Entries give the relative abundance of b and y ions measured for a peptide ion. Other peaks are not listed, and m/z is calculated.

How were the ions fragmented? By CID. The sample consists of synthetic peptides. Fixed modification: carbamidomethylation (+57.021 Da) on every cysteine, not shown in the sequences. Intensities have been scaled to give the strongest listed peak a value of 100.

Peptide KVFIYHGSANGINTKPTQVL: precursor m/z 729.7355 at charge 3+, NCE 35
[979.018, 100] [b18(2+)]
[644.346, 60] [b12(2+)]
[900.515, 59] [y8]
[1028.552, 56] [b19(2+)]
[1030.052, 51] [y19(2+)]
[980.518, 43] [y18(2+)]
[685.424, 41] [y6]
[628.354, 39] [y12(2+)]
[701.367, 38] [b13(2+)]
[815.939, 30] [b15(2+)]
[587.804, 22] [b11(2+)]
[557.329, 18] [y5]
[751.891, 17] [b14(2+)]
[786.472, 16] [y7]
[914.989, 14] [b17(2+)]
[850.442, 13] [y16(2+)]
[559.293, 11] [b10(2+)]
[788.445, 10] [b6]
[651.386, 8] [b5]
[932.499, 8] [b8]
[466.753, 7] [b8(2+)]
[488.323, 7] [b4]
[768.910, 6] [y15(2+)]
[1070.620, 6] [y10]
[1117.579, 6] [b10]
[1013.599, 6] [y9]
[906.984, 5] [y17(2+)]
[502.272, 5] [b9(2+)]
[460.277, 5] [y4]
[1003.536, 5] [b9]
[700.381, 5] [y14(2+)]
[231.170, 5] [y2]
[1255.700, 4] [y12]
[1174.600, 4] [b11]
[1287.684, 4] [b12]
[394.726, 4] [b6(2+)]
[864.465, 3] [b16(2+)]
[450.761, 3] [y8(2+)]
[1184.663, 2] [y11]
[423.237, 2] [b7(2+)]
[1399.754, 2] [y14]
[845.467, 2] [b7]
[592.835, 2] [y11(2+)]
[375.239, 2] [b3]
[359.229, 2] [y3]
[228.171, 1] [b2]
[1502.775, 1] [b14]
[1401.727, 1] [b13]
[1342.733, 1] [y13]
[343.216, 1] [y6(2+)]
[326.197, 1] [b5(2+)]
[507.303, 1] [y9(2+)]
[1536.813, 1] [y15]
[244.665, 1] [b4(2+)]
[393.740, 1] [y7(2+)]

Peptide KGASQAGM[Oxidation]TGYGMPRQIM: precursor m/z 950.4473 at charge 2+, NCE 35
[886.400, 100] [y17(2+)]
[644.355, 51] [y5]
[875.922, 35] [b17(2+)]
[832.417, 25] [y7]
[1256.540, 22] [b13]
[1052.502, 17] [y9]
[1357.606, 16] [y12]
[1153.549, 14] [y10]
[543.289, 12] [b6]
[775.395, 12] [y6]
[1428.643, 11] [y13]
[819.380, 10] [b16(2+)]
[995.480, 9] [y8]
[755.350, 8] [b15(2+)]
[848.393, 6] [b9]
[1068.478, 6] [b11]
[1300.585, 6] [y11]
[857.889, 5] [y16(2+)]
[600.310, 4] [b7]
[747.345, 4] [b8]
[905.415, 4] [b10]
[822.371, 4] [y15(2+)]
[472.251, 3] [b5]
[778.855, 3] [y14(2+)]
[1643.734, 3] [y15]
[1556.702, 3] [y14]
[1125.499, 3] [b12]
[679.307, 2] [y12(2+)]
[1771.792, 2] [y17]
[677.300, 2] [b14(2+)]
[547.302, 1] [y4]
[453.211, 1] [b10(2+)]
[714.825, 1] [y13(2+)]
[391.201, 1] [y3]
[344.193, 1] [b4]
[1509.694, 1] [b15]
[1637.752, 1] [b16]
[563.253, 1] [b12(2+)]
[1353.593, 1] [b14]
[577.278, 1] [y10(2+)]

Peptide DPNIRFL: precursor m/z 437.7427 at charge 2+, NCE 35
[380.229, 100] [y6(2+)]
[662.398, 67] [y5]
[548.355, 50] [y4]
[279.170, 44] [y2]
[596.315, 35] [b5]
[331.703, 28] [y5(2+)]
[327.130, 25] [b3]
[743.383, 21] [b6]
[213.087, 21] [b2]
[298.661, 7] [b5(2+)]
[132.102, 6] [y1]
[274.681, 1] [y4(2+)]
[759.451, 1] [y6]
[440.214, 1] [b4]
[435.271, 1] [y3]

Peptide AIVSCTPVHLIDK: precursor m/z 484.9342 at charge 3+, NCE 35
[634.837, 100] [y11(2+)]
[585.303, 37] [y10(2+)]
[185.128, 26] [b2]
[541.787, 6] [y9(2+)]
[284.197, 6] [b3]
[461.771, 4] [y8(2+)]
[691.379, 2] [y12(2+)]
[371.229, 2] [b4]
[411.248, 1] [y7(2+)]
[653.845, 1] [b12(2+)]
[821.488, 1] [y7]
[531.260, 1] [b5]
[596.331, 1] [b11(2+)]
[262.140, 1] [y2]
[632.307, 1] [b6]
[922.536, 1] [y8]
[375.224, 1] [y3]
[539.789, 1] [b10(2+)]
[313.187, 1] [y5(2+)]
[147.113, 1] [y1]
[724.435, 1] [y6]
[828.428, 1] [b8]
[729.360, 1] [b7]
[1082.566, 1] [y9]
[488.308, 1] [y4]
[188.116, 1] [y3(2+)]
[625.367, 1] [y5]
[1078.571, 1] [b10]
[1169.598, 1] [y10]

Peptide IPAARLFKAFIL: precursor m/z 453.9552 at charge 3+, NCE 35
[623.887, 100] [y11(2+)]
[575.361, 50] [y10(2+)]
[426.273, 13] [y7(2+)]
[614.882, 9] [b11(2+)]
[558.340, 7] [b10(2+)]
[211.144, 3] [b2]
[392.254, 2] [y3]
[539.842, 2] [y9(2+)]
[769.472, 1] [b7]
[353.218, 1] [b4]
[132.102, 1] [y1]
[245.186, 1] [y2]
[622.404, 1] [b6]
[296.197, 1] [y5(2+)]
[385.240, 1] [b7(2+)]
[311.705, 1] [b6(2+)]
[463.292, 1] [y4]
[484.806, 1] [b9(2+)]
[591.386, 1] [y5]
[369.731, 1] [y6(2+)]
[255.163, 1] [b5(2+)]
[851.539, 1] [y7]
[282.181, 1] [b3]
[897.567, 1] [b8]
[449.287, 1] [b8(2+)]

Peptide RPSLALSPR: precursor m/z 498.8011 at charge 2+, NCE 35
[840.494, 100] [y8]
[725.430, 62] [b7]
[638.398, 21] [b6]
[743.441, 14] [y7]
[420.751, 13] [y8(2+)]
[656.409, 11] [y6]
[822.483, 10] [b8]
[472.288, 10] [y4]
[272.166, 10] [y5(2+)]
[272.172, 10] [y2]
[543.325, 9] [y5]
[175.119, 9] [y1]
[525.314, 6] [b5]
[454.277, 5] [b4]
[359.204, 5] [y3]
[254.161, 4] [b2]
[341.193, 3] [b3]
[363.219, 1] [b7(2+)]
[411.745, 1] [b8(2+)]
[328.708, 1] [y6(2+)]
[263.161, 1] [b5(2+)]
[372.224, 1] [y7(2+)]
[319.703, 1] [b6(2+)]

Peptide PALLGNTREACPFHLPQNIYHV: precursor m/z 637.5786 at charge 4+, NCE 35
[522.261, 100] [b14(3+)]
[870.447, 88] [y7]
[793.739, 57] [y20(3+)]
[559.956, 46] [b15(3+)]
[782.888, 43] [b14(2+)]
[560.799, 37] [y9(2+)]
[435.727, 30] [y7(2+)]
[839.430, 28] [b15(2+)]
[673.007, 26] [b18(3+)]
[699.343, 26] [y17(3+)]
[282.181, 22] [b3]
[592.298, 20] [b11(2+)]
[592.307, 20] [b16(3+)]
[710.702, 20] [b19(3+)]
[714.359, 18] [b13(2+)]
[1065.549, 18] [b19(2+)]
[1009.007, 17] [b18(2+)]
[983.531, 13] [y8]
[492.269, 12] [y8(2+)]
[395.265, 12] [b4]
[667.377, 10] [b7]
[255.145, 9] [y2]
[762.874, 8] [y12(2+)]
[566.330, 7] [b6]
[531.293, 7] [y4]
[418.208, 6] [y3]
[798.393, 5] [y13(2+)]
[532.598, 5] [y13(3+)]
[627.646, 5] [y15(3+)]
[476.764, 5] [b9(2+)]
[765.056, 4] [b20(3+)]
[1120.590, 4] [y9]
[661.328, 4] [y16(3+)]
[682.859, 4] [y11(2+)]
[887.956, 4] [b16(2+)]
[952.521, 4] [b9]
[512.283, 4] [b10(2+)]
[645.336, 4] [y5]
[862.914, 4] [y14(2+)]
[423.224, 3] [y10(3+)]
[412.243, 3] [b8(2+)]
[455.575, 3] [y11(3+)]
[773.394, 3] [y6]
[452.287, 2] [b5]
[1183.589, 2] [b11]
[940.965, 2] [y15(2+)]
[1023.558, 2] [b10]
[810.743, 2] [b21(3+)]
[823.478, 2] [b8]
[387.201, 2] [y6(2+)]
[374.201, 1] [y9(3+)]
[1427.710, 1] [b13]
[266.150, 1] [y4(2+)]
[1364.711, 1] [y11]
[1077.021, 1] [y18(2+)]
[323.171, 1] [y5(2+)]
[991.489, 1] [y16(2+)]
[1267.658, 1] [y10]

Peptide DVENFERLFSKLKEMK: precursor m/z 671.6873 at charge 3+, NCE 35
[899.980, 100] [y14(2+)]
[868.454, 85] [b14(2+)]
[835.458, 52] [y13(2+)]
[933.975, 37] [b15(2+)]
[640.381, 26] [y10(2+)]
[648.375, 23] [y5]
[863.502, 18] [y7]
[778.437, 16] [y12(2+)]
[278.153, 14] [y2]
[1003.484, 13] [b8]
[575.780, 12] [b9(2+)]
[776.470, 11] [y6]
[605.257, 10] [b5]
[803.933, 10] [b13(2+)]
[704.903, 9] [y11(2+)]
[734.299, 9] [b6]
[535.291, 9] [y4]
[445.704, 7] [b7(2+)]
[562.331, 7] [y9(2+)]
[1150.553, 7] [b9]
[502.246, 6] [b8(2+)]
[215.103, 5] [b2]
[683.344, 5] [b11(2+)]
[407.196, 5] [y3]
[1237.585, 4] [b10]
[458.188, 4] [b4]
[388.739, 4] [y6(2+)]
[949.514, 4] [y15(2+)]
[1010.570, 3] [y8]
[432.255, 3] [y7(2+)]
[505.789, 3] [y8(2+)]
[344.145, 2] [b3]
[1365.680, 1] [b11]
[1123.654, 1] [y9]
[268.149, 1] [y4(2+)]
[204.102, 1] [y3(2+)]
[1478.764, 1] [b12]
[1606.859, 1] [b13]

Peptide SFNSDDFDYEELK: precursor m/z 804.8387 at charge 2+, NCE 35
[687.788, 100] [y11(2+)]
[1058.468, 62] [y8]
[796.372, 62] [y6]
[1173.495, 58] [y9]
[1260.527, 57] [y10]
[1374.570, 54] [y11]
[943.441, 51] [y7]
[681.345, 38] [y5]
[518.282, 28] [y4]
[551.210, 15] [b5]
[666.237, 15] [b6]
[928.332, 14] [b8]
[389.239, 12] [y3]
[1091.395, 11] [b9]
[1462.564, 10] [b12]
[1220.438, 10] [b10]
[1349.480, 10] [b11]
[436.183, 9] [b4]
[260.197, 8] [y2]
[813.305, 6] [b7]
[349.151, 5] [b3]
[761.323, 5] [y12(2+)]
[235.108, 5] [b2]
[587.251, 1] [y9(2+)]
[472.224, 1] [y7(2+)]
[398.690, 1] [y6(2+)]
[529.737, 1] [y8(2+)]
[1521.638, 1] [y12]